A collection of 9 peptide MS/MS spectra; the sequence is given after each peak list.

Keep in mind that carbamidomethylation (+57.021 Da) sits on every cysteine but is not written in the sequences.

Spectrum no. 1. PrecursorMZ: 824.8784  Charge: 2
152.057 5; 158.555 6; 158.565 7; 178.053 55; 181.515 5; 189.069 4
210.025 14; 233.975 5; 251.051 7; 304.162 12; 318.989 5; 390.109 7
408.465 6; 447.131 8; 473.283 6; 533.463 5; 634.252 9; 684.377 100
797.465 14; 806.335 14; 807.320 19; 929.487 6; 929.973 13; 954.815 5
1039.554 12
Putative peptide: NDCGYQNLPNGQIR 0.90
Formula: C67H105N23O24S; Matched intensity: 42%; Order taken from the database: N1-C3, Q6-N7, P9-N10, G11-R14
What each peak is:
- 390.109: b3
- 447.131: b4
- 473.283: y4
- 684.377: y6
- 797.465: y7
- 1039.554: y9

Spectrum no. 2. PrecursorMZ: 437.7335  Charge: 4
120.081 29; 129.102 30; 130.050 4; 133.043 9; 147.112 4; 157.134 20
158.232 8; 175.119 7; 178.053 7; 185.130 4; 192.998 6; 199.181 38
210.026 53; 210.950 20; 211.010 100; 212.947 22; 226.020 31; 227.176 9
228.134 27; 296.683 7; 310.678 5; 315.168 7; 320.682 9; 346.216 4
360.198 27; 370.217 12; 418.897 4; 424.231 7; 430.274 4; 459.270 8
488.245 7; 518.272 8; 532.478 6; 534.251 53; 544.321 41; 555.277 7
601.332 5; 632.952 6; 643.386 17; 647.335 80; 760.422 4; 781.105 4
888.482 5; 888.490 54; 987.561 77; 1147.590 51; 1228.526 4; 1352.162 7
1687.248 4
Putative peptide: SGKTNLCVAVRETQGK 0.90
Formula: C71H126N24O25S; Matched intensity: 25%; Order taken from the database: S1-N5, A9-G15
What each peak is:
- 129.102: y1-H2O
- 133.043: immonium C(cam)
- 147.112: y1
- 315.168: y3-NH3
- 488.245: b5
- 601.332: b6
- 888.490: y8
- 987.561: y9
- 1147.590: y10

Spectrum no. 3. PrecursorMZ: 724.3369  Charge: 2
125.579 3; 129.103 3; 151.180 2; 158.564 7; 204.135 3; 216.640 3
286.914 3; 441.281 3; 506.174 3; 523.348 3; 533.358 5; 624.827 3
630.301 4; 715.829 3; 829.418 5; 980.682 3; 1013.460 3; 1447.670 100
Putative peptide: STSDDIHNTTATGK 0.90
Formula: C57H94N18O26; Matched intensity: 78%; Order taken from the database: S1-T2, S3-D5, H7-T12, G13-K14
What each peak is:
- 129.103: y1-H2O
- 204.135: y2
- 506.174: b5
- 630.301: y12(2+)
- 715.829: precursor-NH3(2+)
- 829.418: y8
- 1447.670: precursor

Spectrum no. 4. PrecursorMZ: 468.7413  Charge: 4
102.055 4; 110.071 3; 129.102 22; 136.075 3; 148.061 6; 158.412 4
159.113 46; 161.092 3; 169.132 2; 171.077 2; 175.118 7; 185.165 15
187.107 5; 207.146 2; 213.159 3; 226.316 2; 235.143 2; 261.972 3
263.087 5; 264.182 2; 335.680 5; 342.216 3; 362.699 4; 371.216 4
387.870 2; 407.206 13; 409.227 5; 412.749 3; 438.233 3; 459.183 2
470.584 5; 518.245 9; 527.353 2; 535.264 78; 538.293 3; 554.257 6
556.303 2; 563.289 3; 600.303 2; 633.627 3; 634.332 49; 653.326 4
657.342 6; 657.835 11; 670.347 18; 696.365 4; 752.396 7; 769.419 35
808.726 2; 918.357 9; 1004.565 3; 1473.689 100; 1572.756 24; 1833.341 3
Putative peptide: SVIVCNGYKDREYIR 0.90
Formula: C81H130N24O25S; Matched intensity: 33%; Order taken from the database: S1-V2, C5-I14
What each peak is:
- 102.055: immonium E
- 136.075: immonium Y
- 159.113: a2
- 175.118: y1
- 187.107: b2
- 563.289: YKDR internal
- 1473.689: y11
- 1572.756: y12

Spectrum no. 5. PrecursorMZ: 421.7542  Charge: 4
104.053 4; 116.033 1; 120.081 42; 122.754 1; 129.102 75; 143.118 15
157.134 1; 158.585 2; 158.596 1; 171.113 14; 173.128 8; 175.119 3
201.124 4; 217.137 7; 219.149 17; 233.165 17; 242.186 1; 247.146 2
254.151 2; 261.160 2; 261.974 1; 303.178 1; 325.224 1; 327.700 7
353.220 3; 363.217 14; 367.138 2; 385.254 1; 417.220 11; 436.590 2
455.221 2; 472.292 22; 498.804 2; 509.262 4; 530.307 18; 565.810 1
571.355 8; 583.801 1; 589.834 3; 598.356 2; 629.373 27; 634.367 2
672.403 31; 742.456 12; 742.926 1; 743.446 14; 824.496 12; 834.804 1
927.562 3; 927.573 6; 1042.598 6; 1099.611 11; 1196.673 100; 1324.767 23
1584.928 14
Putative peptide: VFIKPGNGKIVINQR isolated at M+1 0.90
Formula: C77H131N23O19; Matched intensity: 27%; Order taken from the database: V1-F2, I3-K4, P5-N7, G8-K9
What each peak is:
- 120.081: immonium F
- 175.119: y1
- 219.149: a2
- 247.146: b2
- 303.178: y2
- 363.217: y6-NH3(2+)
- 417.220: y3
- 530.307: y4
- 589.834: y11-NH3(2+)
- 598.356: y11(2+)
- 629.373: y5
- 742.456: y6
- 927.573: y8

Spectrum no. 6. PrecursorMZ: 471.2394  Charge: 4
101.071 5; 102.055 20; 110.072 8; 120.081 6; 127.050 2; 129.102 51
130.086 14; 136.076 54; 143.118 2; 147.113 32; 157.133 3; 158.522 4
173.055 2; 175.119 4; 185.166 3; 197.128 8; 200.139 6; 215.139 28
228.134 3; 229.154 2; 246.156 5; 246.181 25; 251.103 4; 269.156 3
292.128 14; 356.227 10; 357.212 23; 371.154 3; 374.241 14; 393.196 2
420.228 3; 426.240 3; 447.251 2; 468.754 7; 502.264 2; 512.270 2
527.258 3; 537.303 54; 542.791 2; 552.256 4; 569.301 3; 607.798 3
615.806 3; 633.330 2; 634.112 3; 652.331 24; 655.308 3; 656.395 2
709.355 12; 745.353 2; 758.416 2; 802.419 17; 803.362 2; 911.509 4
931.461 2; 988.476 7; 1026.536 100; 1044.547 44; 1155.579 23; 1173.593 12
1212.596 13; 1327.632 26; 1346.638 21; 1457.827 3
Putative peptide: EIKFRPGTDEGDYQVK 0.90
Formula: C83H128N22O28; Matched intensity: 84%; Order taken from the database: E1-D9
What each peak is:
- 101.071: immonium Q
- 102.055: a1
- 120.081: immonium F
- 129.102: y1-H2O
- 130.086: y1-NH3
- 136.076: immonium Y
- 147.113: y1
- 173.055: GD internal
- 200.139: QV-CO internal
- 215.139: a2
- 228.134: QV internal
- 229.154: y2-NH3
- 246.181: y2
- 269.156: y4(2+)
- 292.128: YQ internal
- 356.227: y3-H2O
- 357.212: y3-NH3
- 371.154: PGTD internal
- 374.241: y3
- 537.303: y4
- 615.806: b11(2+)
- 652.331: y5
- 709.355: y6
- 911.509: b8-H2O
- 1026.536: b9-H2O
- 1044.547: b9
- 1155.579: b10-H2O
- 1173.593: b10
- 1212.596: b11-H2O
- 1327.632: b12-H2O
- 1346.638: y12-H2O

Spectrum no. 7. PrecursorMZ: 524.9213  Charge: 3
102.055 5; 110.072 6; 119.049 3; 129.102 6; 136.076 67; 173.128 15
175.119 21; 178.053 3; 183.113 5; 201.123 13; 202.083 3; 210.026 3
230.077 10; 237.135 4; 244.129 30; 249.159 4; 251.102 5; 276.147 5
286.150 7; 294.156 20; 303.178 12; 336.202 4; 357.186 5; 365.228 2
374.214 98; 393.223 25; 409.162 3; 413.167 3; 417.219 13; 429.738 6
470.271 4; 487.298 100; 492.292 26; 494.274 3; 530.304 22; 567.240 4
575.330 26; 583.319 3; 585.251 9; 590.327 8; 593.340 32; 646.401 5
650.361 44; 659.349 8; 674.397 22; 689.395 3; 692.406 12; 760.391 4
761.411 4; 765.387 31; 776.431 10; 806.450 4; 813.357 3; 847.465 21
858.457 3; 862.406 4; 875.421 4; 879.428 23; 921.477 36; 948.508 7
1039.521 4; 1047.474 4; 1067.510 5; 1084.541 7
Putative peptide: TPADEALDTELNQR 0.90
Formula: C64H105N19O27; Matched intensity: 12%; Order taken from the database: T1-A6
What each peak is:
- 102.055: immonium E
- 175.119: y1
- 286.150: y2-NH3
- 303.178: y2
- 417.219: y3
- 530.304: y4
- 567.240: b6-H2O
- 585.251: b6
- 659.349: y5
- 760.391: y6
- 813.357: b8
- 875.421: y7

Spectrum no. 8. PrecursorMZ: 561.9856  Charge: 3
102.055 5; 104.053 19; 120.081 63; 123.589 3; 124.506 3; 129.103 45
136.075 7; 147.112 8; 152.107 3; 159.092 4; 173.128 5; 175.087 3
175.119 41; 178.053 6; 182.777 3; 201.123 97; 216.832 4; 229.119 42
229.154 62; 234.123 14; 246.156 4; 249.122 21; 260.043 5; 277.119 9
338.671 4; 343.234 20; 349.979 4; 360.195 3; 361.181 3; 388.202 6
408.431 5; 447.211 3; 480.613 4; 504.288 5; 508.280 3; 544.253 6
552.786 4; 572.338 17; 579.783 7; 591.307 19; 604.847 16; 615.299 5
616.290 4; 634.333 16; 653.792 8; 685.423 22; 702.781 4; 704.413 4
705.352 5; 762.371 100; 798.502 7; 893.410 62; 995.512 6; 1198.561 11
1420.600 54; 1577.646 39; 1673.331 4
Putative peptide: FEAKPANQLLTQPVK 0.99
Formula: C77H126N20O22; Matched intensity: 31%; Order taken from the database: F1-E2, A3-K4, P5-Q8, T11-Q12, P13-V14
What each peak is:
- 102.055: immonium E
- 120.081: immonium F
- 129.103: y1-H2O
- 147.112: y1
- 229.154: y2-NH3
- 249.122: a2
- 277.119: b2
- 343.234: y3
- 572.338: y5
- 604.847: y11(2+)
- 685.423: y6
- 704.413: y13(2+)
- 798.502: y7

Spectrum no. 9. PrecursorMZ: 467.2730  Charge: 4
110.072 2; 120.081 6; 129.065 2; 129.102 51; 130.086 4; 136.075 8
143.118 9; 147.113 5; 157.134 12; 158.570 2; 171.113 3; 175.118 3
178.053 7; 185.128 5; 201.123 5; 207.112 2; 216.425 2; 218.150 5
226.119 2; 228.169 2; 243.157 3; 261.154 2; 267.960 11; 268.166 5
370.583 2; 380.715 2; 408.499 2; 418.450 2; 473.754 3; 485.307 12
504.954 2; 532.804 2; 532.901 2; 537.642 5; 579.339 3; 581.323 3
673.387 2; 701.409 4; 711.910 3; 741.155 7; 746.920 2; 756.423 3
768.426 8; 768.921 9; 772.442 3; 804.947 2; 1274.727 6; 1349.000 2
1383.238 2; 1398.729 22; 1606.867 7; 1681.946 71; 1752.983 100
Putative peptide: LAAVGPRLPARQDLFNK 0.90
Formula: C84H140N26O22; Matched intensity: 62%; Order taken from the database: G5-D13, L14-F15
What each peak is:
- 120.081: immonium F
- 129.102: y1-H2O
- 130.086: y1-NH3
- 143.118: AV-CO internal
- 147.113: y1
- 157.134: a2
- 171.113: AV internal
- 185.128: b2
- 228.169: a3
- 261.154: y2
- 537.642: y14(3+)
- 673.387: b13(2+)
- 756.423: y13(2+)
- 1681.946: y15
- 1752.983: y16

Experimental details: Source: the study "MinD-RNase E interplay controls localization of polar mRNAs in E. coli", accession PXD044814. Derived from Escherichia coli. The study asks which proteins localize E. coli mRNAs to the cell poles. Polar transcripts tagged with MS2 binding sites, or an untagged binding-site control, were expressed in a minicell-producing strain. Proteins bound to MS2-GFP were pulled down from purified minicells with anti-GFP and identified by LC-MS/MS. The digest was prepared with trypsin. Instrument: Q Exactive Plus. Fragment m/z values are singly charged equivalents where a charge could be assigned, and as recorded otherwise.